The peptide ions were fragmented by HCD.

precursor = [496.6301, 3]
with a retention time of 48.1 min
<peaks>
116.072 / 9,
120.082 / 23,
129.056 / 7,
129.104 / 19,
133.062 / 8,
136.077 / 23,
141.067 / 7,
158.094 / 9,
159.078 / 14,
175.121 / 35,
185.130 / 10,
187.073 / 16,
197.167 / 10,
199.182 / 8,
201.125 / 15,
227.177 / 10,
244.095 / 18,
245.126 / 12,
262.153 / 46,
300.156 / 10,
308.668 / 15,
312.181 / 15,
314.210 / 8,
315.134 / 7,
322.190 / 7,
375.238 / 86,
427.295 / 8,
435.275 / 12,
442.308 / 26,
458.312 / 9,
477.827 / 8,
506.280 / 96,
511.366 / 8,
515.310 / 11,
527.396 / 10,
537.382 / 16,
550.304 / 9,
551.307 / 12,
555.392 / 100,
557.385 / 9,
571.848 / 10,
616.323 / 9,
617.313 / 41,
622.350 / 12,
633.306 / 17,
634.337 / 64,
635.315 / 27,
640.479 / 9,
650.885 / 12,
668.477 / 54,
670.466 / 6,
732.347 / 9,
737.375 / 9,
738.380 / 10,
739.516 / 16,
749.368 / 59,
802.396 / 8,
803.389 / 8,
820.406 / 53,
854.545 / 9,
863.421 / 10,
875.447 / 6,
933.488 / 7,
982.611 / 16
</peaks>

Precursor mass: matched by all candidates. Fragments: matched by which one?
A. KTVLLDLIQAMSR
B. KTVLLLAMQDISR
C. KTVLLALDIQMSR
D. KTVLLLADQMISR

KTVLLLADQMISR, option D. The number of matched b and y ions is 5 for A, 10 for B, 9 for C and 14 for D.

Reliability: confident, 99%
Labelled peaks:
* 175.121 = y1
* 262.153 = y2
* 375.238 = y3
* 506.280 = y4
* 634.337 = y5
* 749.368 = y6
* 820.406 = y7
* 933.488 = y8
* 442.308 = b4
* 555.392 = b5
* 668.477 = b6
* 739.516 = b7
* 854.545 = b8
* 982.611 = b9
* 158.094 = y1-NH3
* 245.126 = y2-NH3
* 617.313 = y5-NH3
* 308.668 = y5-H2O^2
* 732.347 = y6-NH3
* 802.396 = y7-H2O
* 537.382 = b5-H2O
* 527.396 = a5
* 640.479 = a6
* 159.078 = int. AD-CO
* 185.130 = int. LA
* 187.073 = int. AD
* 199.182 = int. LL-CO
* 201.125 = int. TV
* 227.177 = int. LL
* 244.095 = int. DQ
* 300.156 = int. LAD
* 314.210 = int. TVL
* 315.134 = int. ADQ
* 427.295 = int. TVLL